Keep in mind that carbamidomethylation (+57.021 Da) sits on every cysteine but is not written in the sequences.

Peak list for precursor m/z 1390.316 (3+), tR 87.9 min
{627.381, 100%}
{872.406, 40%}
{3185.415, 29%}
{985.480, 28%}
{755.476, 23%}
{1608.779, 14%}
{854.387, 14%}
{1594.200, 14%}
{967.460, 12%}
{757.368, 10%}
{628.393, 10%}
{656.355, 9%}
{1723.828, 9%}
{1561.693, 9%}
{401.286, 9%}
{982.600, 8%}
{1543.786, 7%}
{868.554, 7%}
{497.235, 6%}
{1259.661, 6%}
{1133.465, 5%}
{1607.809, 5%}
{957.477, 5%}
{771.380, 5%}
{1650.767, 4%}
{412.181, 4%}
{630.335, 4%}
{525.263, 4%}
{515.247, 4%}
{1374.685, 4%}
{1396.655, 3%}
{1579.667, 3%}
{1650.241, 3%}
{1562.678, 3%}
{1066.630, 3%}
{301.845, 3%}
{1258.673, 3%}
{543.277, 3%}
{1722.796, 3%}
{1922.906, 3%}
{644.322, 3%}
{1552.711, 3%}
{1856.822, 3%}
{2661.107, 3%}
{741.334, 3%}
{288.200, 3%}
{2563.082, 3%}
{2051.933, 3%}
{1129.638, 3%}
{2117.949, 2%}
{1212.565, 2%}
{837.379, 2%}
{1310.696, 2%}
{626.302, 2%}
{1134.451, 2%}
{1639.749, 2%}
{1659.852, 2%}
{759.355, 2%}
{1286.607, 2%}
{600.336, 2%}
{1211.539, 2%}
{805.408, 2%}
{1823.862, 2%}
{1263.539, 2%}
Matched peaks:
288.200,y2
401.286,y3
412.181,internal PEGQ
497.235,b5-18
515.247,b5
525.263,internal PEGQI
627.381,y5
755.476,y6
757.368,b7
854.387,b8-18
868.554,y7
872.406,b8
967.460,b9-18
982.600,y8
985.480,b9
1129.638,y9
1258.673,y10
1396.655,b13
1607.809,y13
2117.949,b19
Peptide call: [+42.0106]-ATDKGLEDIPEGQIESNYDETVDSFDEM[+15.9949]NLKPELLR
Certainty: good
Modified residues: acetylation on the N-terminus and oxidation on M28
Share of listed intensity explained: 58%
Cleavages seen: 15 of 35
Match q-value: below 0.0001
Taxon: Sordaria macrospora
Precursor neutral mass: 4167.926 Da

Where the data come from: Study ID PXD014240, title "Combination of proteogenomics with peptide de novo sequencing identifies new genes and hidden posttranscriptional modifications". Sample from Sordaria macrospora. Experimental condition: strain: R19027 (wild type); genotype: wild type; genome: PRJNA391581; material: mycelium; time: 7 days; medium: BMM liquid medium; method: trypsin digestion, pH 8. The proteins were cleaved with trypsin.